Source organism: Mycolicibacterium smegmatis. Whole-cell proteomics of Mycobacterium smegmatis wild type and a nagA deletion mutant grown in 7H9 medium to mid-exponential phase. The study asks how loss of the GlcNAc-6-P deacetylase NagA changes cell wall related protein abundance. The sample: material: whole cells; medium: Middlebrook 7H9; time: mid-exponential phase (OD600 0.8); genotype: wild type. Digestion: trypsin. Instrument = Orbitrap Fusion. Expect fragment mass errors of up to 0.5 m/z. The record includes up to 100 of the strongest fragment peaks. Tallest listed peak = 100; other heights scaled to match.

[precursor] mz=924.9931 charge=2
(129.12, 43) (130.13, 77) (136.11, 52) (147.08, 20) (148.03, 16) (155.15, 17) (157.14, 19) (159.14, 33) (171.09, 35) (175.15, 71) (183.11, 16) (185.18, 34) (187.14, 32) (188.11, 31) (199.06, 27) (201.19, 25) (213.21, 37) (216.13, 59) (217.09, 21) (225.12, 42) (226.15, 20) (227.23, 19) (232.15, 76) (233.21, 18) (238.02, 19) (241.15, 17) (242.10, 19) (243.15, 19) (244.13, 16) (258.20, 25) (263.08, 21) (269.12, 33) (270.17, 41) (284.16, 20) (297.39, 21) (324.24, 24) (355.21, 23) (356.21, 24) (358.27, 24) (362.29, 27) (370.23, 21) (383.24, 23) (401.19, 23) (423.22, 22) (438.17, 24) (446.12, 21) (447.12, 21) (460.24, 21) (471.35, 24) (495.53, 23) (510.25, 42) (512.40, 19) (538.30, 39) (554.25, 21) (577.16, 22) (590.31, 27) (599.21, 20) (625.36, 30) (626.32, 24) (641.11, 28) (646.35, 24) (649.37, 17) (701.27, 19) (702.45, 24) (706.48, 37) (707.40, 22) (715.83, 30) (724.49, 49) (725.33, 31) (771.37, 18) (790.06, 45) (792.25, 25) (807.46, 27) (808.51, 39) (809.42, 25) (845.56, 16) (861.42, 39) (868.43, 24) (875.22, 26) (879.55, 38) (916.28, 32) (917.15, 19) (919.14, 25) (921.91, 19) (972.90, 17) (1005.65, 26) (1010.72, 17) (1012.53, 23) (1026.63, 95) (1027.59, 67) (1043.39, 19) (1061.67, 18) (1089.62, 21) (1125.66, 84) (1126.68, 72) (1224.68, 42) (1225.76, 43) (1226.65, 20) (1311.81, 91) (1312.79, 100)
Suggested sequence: LGVMHSVVFAGFSASALR
Confidence in the match: very strong, 99%
Mods: none
Elemental formula: C84H133N23O22S
Theoretical neutral mass: 1847.9716 Da
Precursor error: +0.0 ppm
Cleavages seen: 10 of 17
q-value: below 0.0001
Observed mass: 1847.972 Da
Order taken from the database: L1-G2, G11-L17
Peak annotations:
  157.14 y1-H2O
  171.09 b2
  175.15 y1
  270.17 b3
  383.24 b4-H2O
  401.19 b4
  538.30 b5
  625.36 b6
  706.48 b7-H2O
  707.40 b7-H2O isotope
  724.49 b7
  808.51 y8
  809.42 y8 isotope
  879.55 y9
  916.28 parent-H2O++
  1026.63 y10
  1027.59 y10 isotope
  1125.66 y11
  1126.68 y11 isotope
  1224.68 y12
  1311.81 y13